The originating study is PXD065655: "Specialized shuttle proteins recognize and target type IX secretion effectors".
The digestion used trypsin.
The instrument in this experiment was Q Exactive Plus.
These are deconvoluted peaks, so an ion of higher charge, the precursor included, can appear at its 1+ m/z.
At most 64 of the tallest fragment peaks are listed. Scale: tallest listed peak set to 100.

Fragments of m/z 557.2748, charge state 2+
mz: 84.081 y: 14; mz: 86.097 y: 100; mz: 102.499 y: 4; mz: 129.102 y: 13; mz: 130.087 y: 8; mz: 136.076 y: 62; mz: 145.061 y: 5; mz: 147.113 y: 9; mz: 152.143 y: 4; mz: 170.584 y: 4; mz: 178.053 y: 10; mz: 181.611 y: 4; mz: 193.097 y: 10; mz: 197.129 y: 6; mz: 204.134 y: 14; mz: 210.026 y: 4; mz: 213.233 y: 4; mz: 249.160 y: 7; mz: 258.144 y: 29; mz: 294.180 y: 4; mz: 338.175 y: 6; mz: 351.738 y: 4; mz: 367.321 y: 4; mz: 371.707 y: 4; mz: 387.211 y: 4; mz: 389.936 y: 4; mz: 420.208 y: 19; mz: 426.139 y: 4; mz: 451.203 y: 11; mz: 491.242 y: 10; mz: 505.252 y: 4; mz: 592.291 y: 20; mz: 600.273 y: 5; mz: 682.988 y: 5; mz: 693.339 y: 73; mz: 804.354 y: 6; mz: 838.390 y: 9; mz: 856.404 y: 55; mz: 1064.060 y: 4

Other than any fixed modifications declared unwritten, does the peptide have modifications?
No, there is none to report.

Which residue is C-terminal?
Lysine, K.

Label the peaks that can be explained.
y(1) +K = 147.113, y(2) +G = 204.134, y(4) +SE = 420.208, y(5) +A = 491.242, y(6) +T = 592.291, y(7) +T = 693.339, y(8) +Y = 856.404, b(2) +SG = 145.061, b(3) +L = 258.144, y(1)-H2O = 129.102, y(1)-NH3 = 130.087, y(8)-H2O = 838.390, imm(K-NH3) = 84.081, imm(L/I) = 86.097, imm(Y) = 136.076

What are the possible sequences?
- SGLYTTASEGK - confident

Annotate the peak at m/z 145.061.
Ion: b(2). m/z: 145.061. Corresponds to the first 2 residues (SG), charge 1+.

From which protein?
Periplasmic chaperone PpiD (SAMN05444388_101527, A0A1M6QR55), residues 169 to 179 (shared; other genes: 1).

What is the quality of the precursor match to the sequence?
Error in ppm: +0.1 (calculated m/z 557.2748).